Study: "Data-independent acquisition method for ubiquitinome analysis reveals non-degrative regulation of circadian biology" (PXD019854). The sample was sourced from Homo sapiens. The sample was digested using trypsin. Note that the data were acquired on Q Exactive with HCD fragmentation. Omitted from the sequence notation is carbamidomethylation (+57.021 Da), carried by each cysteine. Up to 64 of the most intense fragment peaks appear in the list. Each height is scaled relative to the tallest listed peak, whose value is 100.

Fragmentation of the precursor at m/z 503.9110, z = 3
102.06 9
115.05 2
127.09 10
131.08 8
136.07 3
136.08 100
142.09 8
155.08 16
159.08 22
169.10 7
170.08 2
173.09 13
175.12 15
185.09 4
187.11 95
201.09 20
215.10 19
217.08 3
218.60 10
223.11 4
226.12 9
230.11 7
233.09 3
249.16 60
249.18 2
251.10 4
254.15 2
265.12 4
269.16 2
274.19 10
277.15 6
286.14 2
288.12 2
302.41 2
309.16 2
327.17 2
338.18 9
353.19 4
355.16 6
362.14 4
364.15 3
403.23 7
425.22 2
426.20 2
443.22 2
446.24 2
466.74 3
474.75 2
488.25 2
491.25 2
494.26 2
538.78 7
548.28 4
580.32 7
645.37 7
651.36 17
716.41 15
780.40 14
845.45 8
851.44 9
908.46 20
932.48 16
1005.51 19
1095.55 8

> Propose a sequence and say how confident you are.
#1 DVAEYSEAK(+114.04)EVR (confident, 99%)

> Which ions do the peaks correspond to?
y1 +R 175.12
y2 +V 274.19
y3 +E 403.23
y4 +K(+114.04) 645.37
y5 +A 716.41
y6 +E 845.45
y7 +S 932.48
y7^2 466.74
y8 +Y 1095.55
y8^2 548.28
b2 +DV 215.10
b3 +A 286.14
a2 187.11
int. AE-28 173.09
int. AE 201.09
int. SE 217.08
int. YS-28 223.11
int. YS-18 233.09
int. YS 251.10
int. SEA 288.12
int. AEY 364.15
int. EAK(+114.04)-18 425.22
int. EAK(+114.04) 443.22
imm E 102.06
imm Y 136.08

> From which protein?
Solute carrier family 26 member 6 (SLC26A6, Q9BXS9), residues 527 to 538.

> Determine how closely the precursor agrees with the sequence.
m/z (calc) = 503.9108; error = +0.3 ppm.